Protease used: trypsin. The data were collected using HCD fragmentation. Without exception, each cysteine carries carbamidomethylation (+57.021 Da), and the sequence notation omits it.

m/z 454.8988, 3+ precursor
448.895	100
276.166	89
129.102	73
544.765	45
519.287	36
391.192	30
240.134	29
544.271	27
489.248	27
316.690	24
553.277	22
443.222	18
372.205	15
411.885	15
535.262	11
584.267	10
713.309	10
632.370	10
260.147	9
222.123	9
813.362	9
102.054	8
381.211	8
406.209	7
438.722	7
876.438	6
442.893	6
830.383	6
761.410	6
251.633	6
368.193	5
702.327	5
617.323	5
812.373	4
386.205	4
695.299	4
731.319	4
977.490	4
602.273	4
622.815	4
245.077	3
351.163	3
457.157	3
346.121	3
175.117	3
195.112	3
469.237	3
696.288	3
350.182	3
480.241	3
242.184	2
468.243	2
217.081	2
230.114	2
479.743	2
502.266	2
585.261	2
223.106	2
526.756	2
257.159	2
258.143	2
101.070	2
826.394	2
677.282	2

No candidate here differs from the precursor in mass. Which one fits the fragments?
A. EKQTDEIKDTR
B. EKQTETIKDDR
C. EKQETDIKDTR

Candidate A.

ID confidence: 99%
Marked peaks: [(101.070, "Imm-Q"), (102.054, "a1"), (175.117, "y1"), (217.081, "internal TD"), (230.114, "internal QT"), (240.134, "b2-H2O"), (242.184, "internal IK"), (245.077, "internal DE"), (251.633, "y4-NH3^2"), (257.159, "internal KQ"), (258.143, "b2"), (260.147, "y4^2"), (276.166, "y2"), (316.690, "y5^2"), (346.121, "internal TDE"), (368.193, "b3-H2O"), (372.205, "y6-H2O^2"), (381.211, "y6^2"), (386.205, "b3"), (391.192, "y3"), (411.885, "y10^3"), (438.722, "y7^2"), (448.895, "precursor-H2O^3"), (469.237, "b4-H2O"), (480.241, "y8-H2O^2"), (489.248, "y8^2"), (502.266, "y4-NH3"), (519.287, "y4"), (535.262, "b9-H2O^2"), (544.271, "b9^2"), (544.765, "y9-NH3^2"), (553.277, "y9^2"), (584.267, "b5-H2O"), (602.273, "b5"), (617.323, "y10^2"), (632.370, "y5"), (713.309, "b6-H2O"), (731.319, "b6"), (761.410, "y6"), (826.394, "b7-H2O"), (876.438, "y7"), (977.490, "y8")]